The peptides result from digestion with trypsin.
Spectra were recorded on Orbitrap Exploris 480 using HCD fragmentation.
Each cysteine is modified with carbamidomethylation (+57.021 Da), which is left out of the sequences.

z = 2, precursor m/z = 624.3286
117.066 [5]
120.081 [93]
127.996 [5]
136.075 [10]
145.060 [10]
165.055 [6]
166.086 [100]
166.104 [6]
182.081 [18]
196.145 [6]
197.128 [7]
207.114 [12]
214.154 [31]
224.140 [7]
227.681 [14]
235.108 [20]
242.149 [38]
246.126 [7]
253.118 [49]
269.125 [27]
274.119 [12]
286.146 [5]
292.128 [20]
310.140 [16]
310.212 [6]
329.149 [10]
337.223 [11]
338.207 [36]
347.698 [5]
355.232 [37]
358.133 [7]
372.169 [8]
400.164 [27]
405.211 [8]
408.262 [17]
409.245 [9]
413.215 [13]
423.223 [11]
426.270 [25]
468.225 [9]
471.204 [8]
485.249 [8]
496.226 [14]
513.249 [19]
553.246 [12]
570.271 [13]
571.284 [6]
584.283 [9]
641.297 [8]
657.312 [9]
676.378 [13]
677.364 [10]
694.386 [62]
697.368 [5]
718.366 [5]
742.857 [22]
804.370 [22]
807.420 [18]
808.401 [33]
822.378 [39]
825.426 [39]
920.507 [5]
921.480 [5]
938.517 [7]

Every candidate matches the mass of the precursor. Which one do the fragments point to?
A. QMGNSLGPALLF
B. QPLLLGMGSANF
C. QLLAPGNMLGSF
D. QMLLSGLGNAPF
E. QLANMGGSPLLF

C = QLLAPGNMLGSF. The matched b and y ions number 1 for A, 1 for B, 11 for C, 1 for D and 2 for E.

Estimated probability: 99%
Fragment matches: int. GS-CO at 117.066, imm(F) at 120.081, int. GS at 145.060, y1+ at 166.086, a2+ at 214.154, b2-H2O+ at 224.140, y2-H2O+ at 235.108, b2+ at 242.149, y2+ at 253.118, int. PGN at 269.125, y3-H2O+ at 292.128, y3+ at 310.140, b3-H2O+ at 337.223, b3-NH3+ at 338.207, b3+ at 355.232, int. PGNM at 400.164, y4-H2O+ at 405.211, b4-H2O+ at 408.262, b4-NH3+ at 409.245, y4+ at 423.223, b4+ at 426.270, int. PGNML at 513.249, int. PGNMLG at 570.271, b7-H2O+ at 676.378, b7-NH3+ at 677.364, b7+ at 694.386, y8-H2O+ at 804.370, b8-H2O+ at 807.420, b8-NH3+ at 808.401, y8+ at 822.378, b8+ at 825.426, b9-H2O+ at 920.507, b9-NH3+ at 921.480, b9+ at 938.517